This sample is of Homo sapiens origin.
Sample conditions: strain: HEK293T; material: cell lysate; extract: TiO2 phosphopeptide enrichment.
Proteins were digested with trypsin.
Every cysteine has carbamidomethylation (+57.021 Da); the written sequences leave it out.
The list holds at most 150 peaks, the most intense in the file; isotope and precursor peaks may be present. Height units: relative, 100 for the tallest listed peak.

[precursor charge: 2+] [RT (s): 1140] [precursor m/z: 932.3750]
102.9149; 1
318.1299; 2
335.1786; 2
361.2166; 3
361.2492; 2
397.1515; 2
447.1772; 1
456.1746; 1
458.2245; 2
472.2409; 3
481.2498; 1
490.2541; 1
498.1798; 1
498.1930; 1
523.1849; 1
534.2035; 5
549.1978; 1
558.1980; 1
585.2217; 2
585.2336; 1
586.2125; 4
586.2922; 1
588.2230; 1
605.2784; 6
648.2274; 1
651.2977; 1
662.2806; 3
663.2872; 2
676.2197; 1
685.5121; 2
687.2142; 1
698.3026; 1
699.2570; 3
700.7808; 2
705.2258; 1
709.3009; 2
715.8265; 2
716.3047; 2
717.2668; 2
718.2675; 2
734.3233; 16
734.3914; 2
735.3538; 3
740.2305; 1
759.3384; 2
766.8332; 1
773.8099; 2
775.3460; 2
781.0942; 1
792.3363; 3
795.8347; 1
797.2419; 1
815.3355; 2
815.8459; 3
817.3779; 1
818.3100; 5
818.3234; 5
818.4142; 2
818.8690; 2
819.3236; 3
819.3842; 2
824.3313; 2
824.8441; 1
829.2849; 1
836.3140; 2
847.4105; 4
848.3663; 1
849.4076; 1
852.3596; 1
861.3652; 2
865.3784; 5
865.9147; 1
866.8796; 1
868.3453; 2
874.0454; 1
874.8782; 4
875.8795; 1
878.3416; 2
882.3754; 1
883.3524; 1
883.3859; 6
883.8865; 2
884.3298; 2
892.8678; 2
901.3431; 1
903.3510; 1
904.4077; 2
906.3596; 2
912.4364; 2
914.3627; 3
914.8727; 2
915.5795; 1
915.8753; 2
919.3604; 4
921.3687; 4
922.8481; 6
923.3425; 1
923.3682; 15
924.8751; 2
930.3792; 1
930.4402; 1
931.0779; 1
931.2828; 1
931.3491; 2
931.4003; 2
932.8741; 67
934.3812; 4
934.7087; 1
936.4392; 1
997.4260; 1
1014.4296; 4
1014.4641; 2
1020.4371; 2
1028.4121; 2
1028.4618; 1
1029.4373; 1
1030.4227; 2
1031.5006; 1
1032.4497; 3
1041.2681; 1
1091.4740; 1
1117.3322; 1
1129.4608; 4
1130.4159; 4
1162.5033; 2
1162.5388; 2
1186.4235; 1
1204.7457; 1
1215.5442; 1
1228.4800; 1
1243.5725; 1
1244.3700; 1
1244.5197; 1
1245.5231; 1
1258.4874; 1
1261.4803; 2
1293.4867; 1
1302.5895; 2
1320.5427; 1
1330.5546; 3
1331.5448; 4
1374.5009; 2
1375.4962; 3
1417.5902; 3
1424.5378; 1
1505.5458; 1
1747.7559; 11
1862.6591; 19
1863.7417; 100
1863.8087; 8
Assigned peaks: 490.2541 [y4], 605.2784 [y5 +D], 734.3233 [y6 +E], 847.4105 [y7 +I], 1028.4121 [y8 +T(+79.97)], 1129.4608 [y9 +T], 1330.5546 [y11 +SN], 1417.5902 [y12 +S], 709.3009 [y12(2+)], 773.8099 [y13(2+) +E], 824.3313 [y14(2+) +T], 318.1299 [b3 +EST], 447.1772 [b4 +E], 534.2035 [b5 +S], 836.3140 [b8 +SNT], 1130.4159 [b10 +T(+79.97)I], 1374.5009 [b12 +ED], 472.2409 [y4-H2O], 716.3047 [y6-H2O], 930.4402 [y8-H3PO4], 1031.5006 [y9-H3PO4], 700.7808 [y12-NH3(2+)], 775.3460 [y14-H3PO4(2+)], 815.3355 [y14-H2O(2+)], 818.8690 [y15-H3PO4(2+)], 717.2668 [b7-H2O], 818.3100 [b8-H2O], 919.3604 [b9-H3PO4], 1032.4497 [b10-H3PO4], 883.3859 [prec-H3PO4(2+)], 923.3682 [prec-H2O(2+)], 1863.7417 [prec], 718.2675 [b7-H2O M+1], 883.8865 [prec-H3PO4(2+) M+1]
Best match: ESTESSNTT(+79.97)IEDEDVK (probable); ESTESSNT(+79.97)TIEDEDVK (outside chance)
Precursor error: +2.6 ppm; Cleavages seen: 10 of 15; From protein: Calcium/calmodulin-dependent protein kinase type II subunit delta (CAMK2D, Q13557); Protein positions: 329-344; Organism: Homo sapiens; Neutral mass: 1862.735 Da